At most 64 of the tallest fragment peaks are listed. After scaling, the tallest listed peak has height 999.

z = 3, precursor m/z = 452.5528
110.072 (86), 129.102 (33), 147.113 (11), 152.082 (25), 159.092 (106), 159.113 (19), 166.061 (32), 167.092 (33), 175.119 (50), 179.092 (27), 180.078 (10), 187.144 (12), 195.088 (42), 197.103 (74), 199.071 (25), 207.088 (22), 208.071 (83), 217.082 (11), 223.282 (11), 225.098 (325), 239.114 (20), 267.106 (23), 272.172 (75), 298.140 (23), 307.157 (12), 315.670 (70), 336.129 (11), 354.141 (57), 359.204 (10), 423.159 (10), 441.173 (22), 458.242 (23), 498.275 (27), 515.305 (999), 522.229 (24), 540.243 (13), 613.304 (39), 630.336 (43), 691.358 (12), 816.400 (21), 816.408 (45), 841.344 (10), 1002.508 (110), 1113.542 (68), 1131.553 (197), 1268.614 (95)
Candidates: {"SHESVWN(deam)SRPR": 0.99}
Modifications: deamidation on N7
Monoisotopic mass: 1354.6378 Da
Mass error: -0.9 ppm
Share of listed intensity explained: 87%
Cleavages seen: 9 of 10
Protein match: Uncharacterized protein (BJF96_g1462, A0A2J8CEZ0)
Residues: 2-12
Species: Verticillium dahliae
Neutral mass: 1354.637 Da
Ion assignments: 110.072 [imm. H] | 159.092 [imm. W] | 175.119 [y1] | 197.103 [a2] | 199.071 [internal-ES-H2O] | 207.088 [b2-H2O] | 217.082 [internal-ES] | 225.098 [b2] | 239.114 [internal-HE-CO] | 267.106 [internal-HE] | 272.172 [y2] | 307.157 [y5-NH3²⁺] | 315.670 [y5²⁺] | 336.129 [b3-H2O] | 354.141 [b3] | 423.159 [b4-H2O] | 441.173 [b4] | 458.242 [y7²⁺] | 498.275 [y4-NH3] | 515.305 [y4] | 522.229 [b5-H2O] | 540.243 [b5] | 613.304 [y5-NH3] | 630.336 [y5] | 816.408 [y6] | 841.344 [b7] | 1002.508 [y8] | 1113.542 [y9-H2O] | 1131.553 [y9] | 1268.614 [y10]

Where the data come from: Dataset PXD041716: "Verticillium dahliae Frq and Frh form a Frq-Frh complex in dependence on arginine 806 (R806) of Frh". Species: Verticillium dahliae JR2. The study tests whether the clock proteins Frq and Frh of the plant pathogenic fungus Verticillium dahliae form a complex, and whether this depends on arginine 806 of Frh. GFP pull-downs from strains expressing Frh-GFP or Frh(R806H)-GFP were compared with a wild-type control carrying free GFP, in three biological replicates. The sample: strain: JR2; material: mycelium; medium: simulated xylem medium; time: 2 days; extract: GFP pull-down eluate. Digest: trypsin. Acquisition was done on Q Exactive HF. Fragments with a clear isotope pattern were recalculated as singly charged ions.